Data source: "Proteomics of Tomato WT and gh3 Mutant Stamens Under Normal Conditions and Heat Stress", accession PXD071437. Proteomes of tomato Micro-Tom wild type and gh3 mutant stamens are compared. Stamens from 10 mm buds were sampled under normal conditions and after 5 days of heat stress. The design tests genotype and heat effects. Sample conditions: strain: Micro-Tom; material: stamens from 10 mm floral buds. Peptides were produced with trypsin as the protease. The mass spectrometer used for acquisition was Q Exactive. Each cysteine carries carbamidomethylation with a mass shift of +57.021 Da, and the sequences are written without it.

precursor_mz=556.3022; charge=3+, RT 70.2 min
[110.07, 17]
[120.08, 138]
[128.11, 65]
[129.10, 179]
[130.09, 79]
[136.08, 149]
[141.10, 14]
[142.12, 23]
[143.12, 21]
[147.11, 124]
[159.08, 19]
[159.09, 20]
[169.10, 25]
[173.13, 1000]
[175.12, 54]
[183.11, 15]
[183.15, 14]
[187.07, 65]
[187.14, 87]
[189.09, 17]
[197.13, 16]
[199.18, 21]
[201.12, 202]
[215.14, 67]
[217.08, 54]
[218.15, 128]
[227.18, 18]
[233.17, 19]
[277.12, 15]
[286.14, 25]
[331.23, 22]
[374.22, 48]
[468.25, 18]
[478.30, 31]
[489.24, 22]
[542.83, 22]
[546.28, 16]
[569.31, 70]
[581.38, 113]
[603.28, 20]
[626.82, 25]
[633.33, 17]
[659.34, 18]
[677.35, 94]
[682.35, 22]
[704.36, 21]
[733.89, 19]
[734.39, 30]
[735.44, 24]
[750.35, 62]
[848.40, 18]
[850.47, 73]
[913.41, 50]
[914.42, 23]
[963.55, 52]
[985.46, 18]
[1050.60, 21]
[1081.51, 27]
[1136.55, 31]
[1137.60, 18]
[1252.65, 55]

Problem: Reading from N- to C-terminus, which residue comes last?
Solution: K = lysine.

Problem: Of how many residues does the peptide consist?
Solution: It contains 15 residues.

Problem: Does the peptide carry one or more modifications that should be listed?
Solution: No, there is none to report.

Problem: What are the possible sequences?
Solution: SILTDSSLDKEFIAK
Posterior probability: 99%

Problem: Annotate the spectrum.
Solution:
m/z 147.11: y1 +K
m/z 218.15: y2 +A
m/z 331.23: y3 +I
m/z 478.30: y4 +F
m/z 735.44: y6 +KE
m/z 850.47: y7 +D
m/z 963.55: y8 +L
m/z 569.31: y10^2+ +SS
m/z 1252.65: y11 +D
m/z 626.82: y11^2+
m/z 677.35: y12^2+ +T
m/z 733.89: y13^2+ +L
m/z 201.12: b2 +SI
m/z 129.10: y1-H2O
m/z 130.09: y1-NH3
m/z 183.11: b2-H2O
m/z 173.13: a2
m/z 187.14: LT-CO internal
m/z 189.09: TD-CO internal
m/z 197.13: LT-H2O internal
m/z 199.18: IL-CO internal
m/z 215.14: LT internal
m/z 217.08: TD internal
m/z 227.18: IL internal
m/z 277.12: EF internal
m/z 120.08: imm(F)
m/z 734.39: y13^2+ isotope

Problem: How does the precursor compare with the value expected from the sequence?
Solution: Computed m/z 556.3014, giving +1.4 ppm error.

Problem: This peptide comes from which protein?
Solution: Peptidase M1 alanyl aminopeptidase C-terminal domain-containing protein (A0A3Q7HW79), residues 225 to 239.

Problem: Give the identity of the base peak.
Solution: The peak at m/z 173.13 is a2: the first 2 residues (SI), charge 1+, minus CO.

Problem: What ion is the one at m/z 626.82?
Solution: m/z 626.82 = y11^2+; the last 11 residues (DSSLDKEFIAK), charge 2+.